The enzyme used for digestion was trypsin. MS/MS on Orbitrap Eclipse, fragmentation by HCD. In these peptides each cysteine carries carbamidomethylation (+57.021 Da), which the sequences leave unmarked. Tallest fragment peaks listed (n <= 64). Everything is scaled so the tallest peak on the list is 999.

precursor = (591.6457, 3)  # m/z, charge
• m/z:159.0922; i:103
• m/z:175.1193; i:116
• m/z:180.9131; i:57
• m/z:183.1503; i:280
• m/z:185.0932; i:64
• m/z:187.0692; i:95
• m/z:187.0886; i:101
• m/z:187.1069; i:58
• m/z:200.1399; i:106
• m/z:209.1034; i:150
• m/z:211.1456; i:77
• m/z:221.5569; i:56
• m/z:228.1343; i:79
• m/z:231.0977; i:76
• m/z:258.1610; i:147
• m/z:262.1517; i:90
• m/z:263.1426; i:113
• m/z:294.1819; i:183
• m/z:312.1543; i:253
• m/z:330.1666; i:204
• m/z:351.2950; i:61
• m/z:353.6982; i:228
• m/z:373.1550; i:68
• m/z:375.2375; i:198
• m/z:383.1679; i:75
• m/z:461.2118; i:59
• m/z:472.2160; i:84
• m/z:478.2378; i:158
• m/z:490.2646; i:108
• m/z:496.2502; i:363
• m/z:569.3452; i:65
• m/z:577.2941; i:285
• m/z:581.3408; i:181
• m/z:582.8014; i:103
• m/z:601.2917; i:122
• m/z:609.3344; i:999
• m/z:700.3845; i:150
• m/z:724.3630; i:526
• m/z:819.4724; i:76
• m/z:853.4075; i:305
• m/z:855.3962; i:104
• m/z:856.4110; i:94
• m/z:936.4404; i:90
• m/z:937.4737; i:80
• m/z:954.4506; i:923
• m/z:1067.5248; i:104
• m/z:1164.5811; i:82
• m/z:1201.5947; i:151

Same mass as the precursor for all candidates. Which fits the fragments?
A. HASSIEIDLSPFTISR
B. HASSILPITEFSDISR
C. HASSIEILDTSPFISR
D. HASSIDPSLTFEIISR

Option B.

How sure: 90%
Fragment matches: y1 (175.1193) | int. LP-CO (183.1503) | b2 (209.1034) | int. LP (211.1456) | int. TE (231.0977) | y2 (262.1517) | b7 2+ (353.6982) | y3 (375.2375) | b4 (383.1679) | b5-H2O (478.2378) | y4 (490.2646) | b5 (496.2502) | y5 (577.2941) | a6 (581.3408) | y10 2+ (582.8014) | b6 (609.3344) | y6 (724.3630) | b8 (819.4724) | y7 (853.4075) | y8-H2O (936.4404) | y8 (954.4506) | y9 (1067.5248) | y10 (1164.5811)
Probable second peptide in the scan: VWDAVSGDELMTLAHK/3 at m/z 591.29, with b4 (472.2160) | y5 (569.3452) | y6 (700.3845) | y11 (1201.5947)